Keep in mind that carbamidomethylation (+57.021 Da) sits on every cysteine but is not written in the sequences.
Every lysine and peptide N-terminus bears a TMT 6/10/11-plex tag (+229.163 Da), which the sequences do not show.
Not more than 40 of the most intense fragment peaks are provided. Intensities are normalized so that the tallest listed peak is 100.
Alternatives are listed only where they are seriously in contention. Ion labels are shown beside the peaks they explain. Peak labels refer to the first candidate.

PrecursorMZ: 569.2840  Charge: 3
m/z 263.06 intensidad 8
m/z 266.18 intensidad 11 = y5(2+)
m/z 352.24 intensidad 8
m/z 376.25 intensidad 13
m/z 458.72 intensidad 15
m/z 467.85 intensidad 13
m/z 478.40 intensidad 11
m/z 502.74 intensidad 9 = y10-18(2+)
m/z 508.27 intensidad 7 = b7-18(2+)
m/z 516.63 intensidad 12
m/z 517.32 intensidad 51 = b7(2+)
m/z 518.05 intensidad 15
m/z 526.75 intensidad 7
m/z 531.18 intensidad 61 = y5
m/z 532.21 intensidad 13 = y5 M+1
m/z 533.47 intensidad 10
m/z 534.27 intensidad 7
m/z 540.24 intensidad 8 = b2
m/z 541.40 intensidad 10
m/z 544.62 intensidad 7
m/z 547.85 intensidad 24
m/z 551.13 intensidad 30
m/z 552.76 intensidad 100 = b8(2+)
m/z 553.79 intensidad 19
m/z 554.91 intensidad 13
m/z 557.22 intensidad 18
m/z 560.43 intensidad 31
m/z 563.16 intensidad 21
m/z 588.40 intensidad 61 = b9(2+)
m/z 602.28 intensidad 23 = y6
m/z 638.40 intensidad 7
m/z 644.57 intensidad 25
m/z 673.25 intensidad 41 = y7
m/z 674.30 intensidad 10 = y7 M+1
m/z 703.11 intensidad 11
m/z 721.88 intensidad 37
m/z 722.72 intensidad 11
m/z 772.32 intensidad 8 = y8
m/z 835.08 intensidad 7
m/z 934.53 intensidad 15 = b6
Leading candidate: FYGSSYVAAPDGSR, 0.99
Molecular formula: C74[13C]4H113N18[15N]O24
Calculated monoisotopic mass: 1704.8310 Da
Precursor mass error: -0.5 ppm
Intensity explained: 52%
Bonds covered: 5 of 13
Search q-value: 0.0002
Measured neutral mass: 1704.830 Da
Specificity: one end was not made by the enzyme
Residues the ladder does not order: F1-Y2, G3-Y6, P10-R14

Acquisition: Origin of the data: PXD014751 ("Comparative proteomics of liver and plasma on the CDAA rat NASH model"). Biological source: Rattus norvegicus. Sample details: strain: Han Wistar (RjHan:WI); time: 12 weeks on diet; diet: CDAA and CSAA animals mixed in one TMT plex. Protein cleavage by trypsin. Measured on Orbitrap Fusion Lumos (CID). Fragment masses are of low resolution, good to about 0.5 m/z.